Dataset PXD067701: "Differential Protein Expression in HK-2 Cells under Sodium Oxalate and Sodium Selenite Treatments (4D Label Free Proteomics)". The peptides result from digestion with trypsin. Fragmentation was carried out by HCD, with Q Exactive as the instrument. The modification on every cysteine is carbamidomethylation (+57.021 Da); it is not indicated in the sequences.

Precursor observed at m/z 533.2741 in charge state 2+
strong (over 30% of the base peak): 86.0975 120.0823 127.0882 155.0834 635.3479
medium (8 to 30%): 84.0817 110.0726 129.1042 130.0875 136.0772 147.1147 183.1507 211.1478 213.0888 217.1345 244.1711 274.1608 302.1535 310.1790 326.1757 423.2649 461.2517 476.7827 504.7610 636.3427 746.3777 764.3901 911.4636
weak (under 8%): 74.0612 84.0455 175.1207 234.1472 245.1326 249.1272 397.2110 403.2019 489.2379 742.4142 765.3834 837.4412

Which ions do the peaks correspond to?
imm. L/I = 86.0975 | a2 = 127.0882 | b2 = 155.0834 | y5 = 635.3479 | imm. F = 120.0823 | y7 = 911.4636 | y1 = 147.1147 | y1-H2O = 129.1042 | PDL internal = 326.1757 | b3 = 302.1535 | y2 = 310.1790 | imm. Y = 136.0772 | y6 = 764.3901 | y3 = 423.2649 | y6-H2O = 746.3777 | imm. K-NH3 = 84.0817 | y1-NH3 = 130.0875 | y8^2+ = 504.7610 | PD internal = 213.0888 | PF-CO internal = 217.1345 | a3 = 274.1608 | PDLY internal = 489.2379 | PF internal = 245.1326 | imm. E-H2O = 84.0455

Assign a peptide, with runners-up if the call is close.
1. GPFEPDLYK (confident)

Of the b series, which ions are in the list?
b2 and b3.

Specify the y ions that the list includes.
y1, y2, y3, y5, y6, y7 and y8.

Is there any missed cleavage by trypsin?
It has none.

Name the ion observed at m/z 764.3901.
That's y6 at m/z 764.3901, in other words the last 6 residues (EPDLYK), charge 1+.